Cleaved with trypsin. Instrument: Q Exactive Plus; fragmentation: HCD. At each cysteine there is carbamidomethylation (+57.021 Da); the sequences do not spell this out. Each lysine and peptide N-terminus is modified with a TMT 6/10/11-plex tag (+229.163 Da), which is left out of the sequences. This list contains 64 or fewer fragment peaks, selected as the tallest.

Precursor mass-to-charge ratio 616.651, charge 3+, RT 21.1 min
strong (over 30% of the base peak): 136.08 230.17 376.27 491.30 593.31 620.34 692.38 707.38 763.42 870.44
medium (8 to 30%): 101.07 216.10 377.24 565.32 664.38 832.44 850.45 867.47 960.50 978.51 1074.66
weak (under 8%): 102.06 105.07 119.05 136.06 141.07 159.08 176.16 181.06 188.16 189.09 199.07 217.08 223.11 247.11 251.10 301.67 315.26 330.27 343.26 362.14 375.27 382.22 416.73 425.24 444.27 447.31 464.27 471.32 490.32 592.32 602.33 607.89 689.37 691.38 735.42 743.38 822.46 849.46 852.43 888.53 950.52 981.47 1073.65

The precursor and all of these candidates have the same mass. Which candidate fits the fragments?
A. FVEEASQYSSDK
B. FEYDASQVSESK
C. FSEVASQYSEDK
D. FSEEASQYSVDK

Choose C, FSEVASQYSEDK. Count the b and y ions that match: 3 for A, 2 for B, 12 for C and 5 for D.

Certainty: near certain
Annotated peaks:
101.07,Imm-Q
102.06,Imm-E
136.08,Imm-Y
141.07,int AS-18
159.08,int AS
189.09,int SE-28
199.07,int SE-18
216.10,int SQ
217.08,int SE
223.11,int YS-28
230.17,whole tag
251.10,int YS
301.67,y3-18(2+)
376.27,y1
377.24,b1
464.27,b2
491.30,y2
565.32,a3
593.31,b3
602.33,y3-18
620.34,y3
664.38,a4
689.37,y4-18
692.38,b4
707.38,y4
735.42,a5
763.42,b5
822.46,a6
832.44,b6-18
850.45,b6
852.43,y5-18
870.44,y5
960.50,b7-18
978.51,b7
981.47,y6-17